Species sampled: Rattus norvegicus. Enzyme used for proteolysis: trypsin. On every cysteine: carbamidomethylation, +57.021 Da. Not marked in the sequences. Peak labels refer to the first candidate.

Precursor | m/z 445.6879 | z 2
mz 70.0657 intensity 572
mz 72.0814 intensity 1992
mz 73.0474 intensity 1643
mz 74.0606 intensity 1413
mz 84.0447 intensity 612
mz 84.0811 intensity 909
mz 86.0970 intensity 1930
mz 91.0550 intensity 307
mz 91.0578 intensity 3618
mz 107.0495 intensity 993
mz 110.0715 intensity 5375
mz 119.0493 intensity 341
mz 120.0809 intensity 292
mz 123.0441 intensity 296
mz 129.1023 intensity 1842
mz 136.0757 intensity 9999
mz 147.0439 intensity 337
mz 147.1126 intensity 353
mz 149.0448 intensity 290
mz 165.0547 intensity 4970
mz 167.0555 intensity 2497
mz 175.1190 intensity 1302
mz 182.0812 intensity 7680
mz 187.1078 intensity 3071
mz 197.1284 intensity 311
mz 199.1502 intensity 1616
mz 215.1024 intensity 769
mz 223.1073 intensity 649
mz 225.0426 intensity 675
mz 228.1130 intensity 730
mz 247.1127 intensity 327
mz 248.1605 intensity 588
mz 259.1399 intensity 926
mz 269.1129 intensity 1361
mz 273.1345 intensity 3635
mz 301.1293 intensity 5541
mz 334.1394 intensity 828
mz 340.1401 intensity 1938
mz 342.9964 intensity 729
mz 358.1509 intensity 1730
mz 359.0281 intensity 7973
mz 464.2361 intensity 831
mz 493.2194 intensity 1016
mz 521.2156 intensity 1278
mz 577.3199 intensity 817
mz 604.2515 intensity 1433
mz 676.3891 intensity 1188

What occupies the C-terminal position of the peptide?
Tyrosine, symbol Y.

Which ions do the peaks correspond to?
182.08	y1
269.11	y2
301.13	b2
358.15	b3
521.22	b4
340.14	b3-H2O
604.25	b5-H2O
273.13	a2
493.22	a4
74.06	immonium T
110.07	immonium H
136.08	immonium Y

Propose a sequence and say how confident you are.
HYGYTSY
Chance of being right: 98%

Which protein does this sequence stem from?
Cathepsin B (Ctsb, P00787), residues 224 to 230.

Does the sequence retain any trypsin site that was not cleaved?
The peptide contains none.

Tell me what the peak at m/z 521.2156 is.
The signal at m/z 521.2156 corresponds to b4, namely the first 4 residues (HYGY), charge 1+.